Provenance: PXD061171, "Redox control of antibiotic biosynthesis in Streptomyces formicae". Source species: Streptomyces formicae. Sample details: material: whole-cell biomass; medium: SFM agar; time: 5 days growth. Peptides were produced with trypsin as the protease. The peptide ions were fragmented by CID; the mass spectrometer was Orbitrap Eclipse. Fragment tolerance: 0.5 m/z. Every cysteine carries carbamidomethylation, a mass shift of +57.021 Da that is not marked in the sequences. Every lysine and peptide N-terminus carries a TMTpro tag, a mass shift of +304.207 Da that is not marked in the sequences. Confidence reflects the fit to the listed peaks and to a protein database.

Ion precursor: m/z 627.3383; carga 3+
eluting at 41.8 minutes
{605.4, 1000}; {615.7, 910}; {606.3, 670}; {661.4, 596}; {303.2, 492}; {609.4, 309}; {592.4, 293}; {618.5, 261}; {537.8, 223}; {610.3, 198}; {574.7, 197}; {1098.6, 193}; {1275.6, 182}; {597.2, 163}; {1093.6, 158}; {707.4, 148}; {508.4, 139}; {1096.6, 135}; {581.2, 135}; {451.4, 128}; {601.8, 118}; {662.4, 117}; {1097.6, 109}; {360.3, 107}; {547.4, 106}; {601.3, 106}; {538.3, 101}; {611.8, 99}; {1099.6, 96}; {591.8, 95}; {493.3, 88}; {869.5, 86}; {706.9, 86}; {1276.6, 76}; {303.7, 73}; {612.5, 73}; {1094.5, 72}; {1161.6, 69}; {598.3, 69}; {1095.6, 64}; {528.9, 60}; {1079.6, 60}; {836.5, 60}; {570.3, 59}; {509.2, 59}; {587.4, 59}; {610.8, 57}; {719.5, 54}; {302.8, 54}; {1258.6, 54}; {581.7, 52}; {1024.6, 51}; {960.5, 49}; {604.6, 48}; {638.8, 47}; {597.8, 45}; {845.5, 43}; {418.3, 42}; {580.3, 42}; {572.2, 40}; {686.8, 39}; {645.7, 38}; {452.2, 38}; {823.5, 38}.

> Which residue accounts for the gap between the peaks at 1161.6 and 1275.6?
For a gap of 114.0, the match is asparagine (N), with residue mass 114.0.

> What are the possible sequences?
#1 STPAPSDGGSNPGK, secure

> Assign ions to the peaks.
| m/z | ion |
|---|---|
| 451.4 | y1 |
| 508.4 | y2 |
| 605.4 | y3 |
| 303.2 | y3(2+) |
| 719.5 | y4 |
| 360.3 | y4(2+) |
| 493.3 | b2 |
| 661.4 | b4 |
| 960.5 | b7 |
| 537.8 | b9(2+) |
| 1161.6 | b10 |
| 581.2 | b10(2+) |
| 1275.6 | b11 |
| 686.8 | b12(2+) |
| 587.4 | y3-H2O |
| 528.9 | b9-H2O(2+) |
| 452.2 | y1+i |
| 662.4 | b4+i |
| 1276.6 | b11+i |

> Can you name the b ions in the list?
b2, b4, b7, b9, b10, b11 and b12.

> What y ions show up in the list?
y1, y2, y3 and y4.

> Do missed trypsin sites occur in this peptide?
It has none.